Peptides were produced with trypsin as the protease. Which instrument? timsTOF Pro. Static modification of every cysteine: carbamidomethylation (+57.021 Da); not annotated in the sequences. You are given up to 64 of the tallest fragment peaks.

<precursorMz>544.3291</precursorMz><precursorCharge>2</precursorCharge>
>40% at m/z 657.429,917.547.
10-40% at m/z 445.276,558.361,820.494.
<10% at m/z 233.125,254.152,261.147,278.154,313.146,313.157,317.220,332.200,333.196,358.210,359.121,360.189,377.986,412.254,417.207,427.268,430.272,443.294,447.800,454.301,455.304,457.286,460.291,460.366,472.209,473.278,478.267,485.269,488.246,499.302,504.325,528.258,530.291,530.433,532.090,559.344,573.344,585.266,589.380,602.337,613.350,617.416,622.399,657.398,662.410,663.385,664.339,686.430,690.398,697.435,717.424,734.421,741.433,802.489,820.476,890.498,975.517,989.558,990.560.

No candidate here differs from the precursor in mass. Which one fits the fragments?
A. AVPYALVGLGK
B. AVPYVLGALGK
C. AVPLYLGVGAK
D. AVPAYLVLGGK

It is B, AVPYVLGALGK. The b and y ions that match come to 4 for A, 6 for B, 3 for C and 2 for D.

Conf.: 0.99
Labelled peaks:
317.220: y3
360.189: int(VPY)
445.276: y5
473.278: int(PYVL)
558.361: y6
657.429: y7
820.494: y8
917.547: y9